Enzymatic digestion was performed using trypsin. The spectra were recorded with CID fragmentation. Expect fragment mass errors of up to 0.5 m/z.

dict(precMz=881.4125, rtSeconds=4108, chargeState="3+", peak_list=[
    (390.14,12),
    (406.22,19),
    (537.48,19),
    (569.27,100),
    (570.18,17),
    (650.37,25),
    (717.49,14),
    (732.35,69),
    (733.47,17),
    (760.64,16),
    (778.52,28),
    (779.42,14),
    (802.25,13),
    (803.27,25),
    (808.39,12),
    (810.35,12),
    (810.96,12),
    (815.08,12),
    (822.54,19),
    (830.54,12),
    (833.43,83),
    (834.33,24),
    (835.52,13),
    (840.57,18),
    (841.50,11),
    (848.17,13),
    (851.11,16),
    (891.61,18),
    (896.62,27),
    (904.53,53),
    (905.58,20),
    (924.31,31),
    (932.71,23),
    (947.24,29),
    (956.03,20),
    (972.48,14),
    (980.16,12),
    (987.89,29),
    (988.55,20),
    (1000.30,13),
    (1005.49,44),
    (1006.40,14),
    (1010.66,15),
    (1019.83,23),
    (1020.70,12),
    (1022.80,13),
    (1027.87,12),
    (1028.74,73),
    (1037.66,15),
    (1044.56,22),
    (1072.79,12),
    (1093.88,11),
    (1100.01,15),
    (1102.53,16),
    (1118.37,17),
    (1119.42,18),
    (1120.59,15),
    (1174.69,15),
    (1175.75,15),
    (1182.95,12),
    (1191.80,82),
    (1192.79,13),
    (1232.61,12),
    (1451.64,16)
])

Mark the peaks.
{"390.14": "b3", "406.22": "y3", "569.27": "y4", "570.18": "y4+i", "650.37": "b5", "717.49": "y12-H2O(2+)", "732.35": "y5", "733.47": "y5+i", "778.52": "b6", "779.42": "b6+i", "833.43": "y6", "834.33": "y6+i", "891.61": "b7", "896.62": "b16-H2O(2+)", "904.53": "y7", "947.24": "b17-H2O(2+)", "956.03": "b17(2+)", "1005.49": "y8", "1006.40": "y8+i", "1028.74": "b18-H2O(2+)", "1037.66": "b18(2+)", "1102.53": "y9-H2O", "1191.80": "y20-H2O(2+) or b10", "1451.64": "y12"}

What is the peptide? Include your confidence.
{"NQFFLQLNSVTTEDTATYYC(cam)AR": "99%"}

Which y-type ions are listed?
y3, y4, y5, y6, y7, y8 and y12.

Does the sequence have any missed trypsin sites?
No missed sites.